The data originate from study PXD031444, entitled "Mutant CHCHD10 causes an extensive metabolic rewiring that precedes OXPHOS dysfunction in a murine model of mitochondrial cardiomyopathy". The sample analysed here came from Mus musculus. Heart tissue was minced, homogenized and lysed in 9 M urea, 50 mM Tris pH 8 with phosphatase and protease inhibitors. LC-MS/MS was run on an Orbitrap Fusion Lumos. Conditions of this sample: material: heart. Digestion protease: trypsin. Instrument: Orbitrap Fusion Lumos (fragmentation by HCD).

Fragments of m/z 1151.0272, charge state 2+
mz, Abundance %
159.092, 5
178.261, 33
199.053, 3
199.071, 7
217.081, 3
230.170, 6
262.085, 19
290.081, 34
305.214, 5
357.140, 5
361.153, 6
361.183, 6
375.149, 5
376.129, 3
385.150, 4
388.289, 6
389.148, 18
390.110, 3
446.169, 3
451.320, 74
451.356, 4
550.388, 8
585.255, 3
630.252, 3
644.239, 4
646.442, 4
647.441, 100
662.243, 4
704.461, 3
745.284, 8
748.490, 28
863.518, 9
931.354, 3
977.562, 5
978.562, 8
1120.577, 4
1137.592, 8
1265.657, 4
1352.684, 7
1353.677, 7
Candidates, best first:
1. C(cam)EVGTDTWSQC(cam)NDTPVK(tmtpro), 99%
Modified residues: carbamidomethylation on C1, carbamidomethylation on C11 and a TMTpro tag on K17
Chemical formula: C89[13C]7H150N24[15N]2O35S2
Precursor error: +1.1 ppm
Intensity explained: 81%
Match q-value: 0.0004
Protein: Myomesin-1 (Myom1, Q62234)
Position in protein: 529-545
Observed mass: 2300.040 Da
Order not fixed by the main ion series: C1-E2, T5-D6, T7-W8
Ions assigned:
- y1 +K(tmtpro), 451.320
- y2 +V, 550.388
- y3 +P, 647.441
- y4 +T, 748.490
- y5 +D, 863.518
- y6 +N, 977.562
- y7 +C(cam), 1137.592
- y8 +Q, 1265.657
- y9 +S, 1352.684
- b2 +C(cam)E, 290.081
- b3 +V, 389.148
- b4 +G, 446.169
- b6 +TD, 662.243
- y7-NH3, 1120.577
- b6-H2O, 644.239
- b7-H2O, 745.284
- b8-H2O, 931.354
- a2, 262.085
- a3, 361.153
- internal-TD-H2O, 199.071
- internal-TD, 217.081
- internal-GTDT, 375.149
- internal-SQC(cam), 376.129
- internal-C(cam)ND, 390.110
- immonium W, 159.092
- cleaved tag, 305.214
- y9 iso1, 1353.677